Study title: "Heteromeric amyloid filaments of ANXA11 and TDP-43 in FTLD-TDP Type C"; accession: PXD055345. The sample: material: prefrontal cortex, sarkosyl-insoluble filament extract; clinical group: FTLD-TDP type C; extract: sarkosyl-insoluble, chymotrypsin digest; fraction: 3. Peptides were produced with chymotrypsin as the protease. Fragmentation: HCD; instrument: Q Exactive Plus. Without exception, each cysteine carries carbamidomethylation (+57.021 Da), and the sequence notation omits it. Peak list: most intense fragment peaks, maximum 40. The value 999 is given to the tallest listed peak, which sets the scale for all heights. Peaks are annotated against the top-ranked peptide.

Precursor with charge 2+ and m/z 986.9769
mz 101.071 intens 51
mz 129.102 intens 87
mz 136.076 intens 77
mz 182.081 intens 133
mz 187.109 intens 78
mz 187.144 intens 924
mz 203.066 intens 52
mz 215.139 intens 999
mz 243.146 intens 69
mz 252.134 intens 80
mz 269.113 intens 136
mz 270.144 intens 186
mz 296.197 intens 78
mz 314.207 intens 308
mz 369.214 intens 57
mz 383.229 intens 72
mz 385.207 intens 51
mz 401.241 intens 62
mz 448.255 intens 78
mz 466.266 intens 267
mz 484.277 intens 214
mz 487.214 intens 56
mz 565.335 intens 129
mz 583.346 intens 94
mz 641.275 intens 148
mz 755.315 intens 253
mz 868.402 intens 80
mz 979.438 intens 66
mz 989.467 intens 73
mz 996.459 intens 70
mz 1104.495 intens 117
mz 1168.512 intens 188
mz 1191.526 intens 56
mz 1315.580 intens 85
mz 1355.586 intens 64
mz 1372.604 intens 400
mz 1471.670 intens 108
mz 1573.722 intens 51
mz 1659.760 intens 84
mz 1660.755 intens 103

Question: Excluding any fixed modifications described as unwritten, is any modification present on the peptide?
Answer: No, none.

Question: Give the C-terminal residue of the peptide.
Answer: Y, that is, tyrosine.

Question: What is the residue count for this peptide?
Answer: It has 18 residues.

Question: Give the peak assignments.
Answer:
- 101.071: imm Q
- 136.076: imm Y
- 182.081: y1
- 187.109: internal-VS
- 187.144: a2
- 203.066: internal-DS
- 215.139: b2
- 243.146: internal-NK
- 269.113: y2
- 296.197: b3-H2O
- 314.207: b3
- 383.229: b4-H2O
- 401.241: b4
- 484.277: b5-H2O
- 487.214: internal-NKED
- 583.346: b6-H2O
- 641.275: y5
- 755.315: y6
- 868.402: y7
- 979.438: y8-NH3
- 996.459: y8
- 1168.512: y10
- 1315.580: y11
- 1355.586: y12-NH3
- 1372.604: y12
- 1471.670: y13
- 1659.760: y15
- 1660.755: y15 isotope

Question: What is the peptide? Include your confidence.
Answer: TIVSTVGFGDQINKEDSY
Probability correct: 99%
Runners-up: none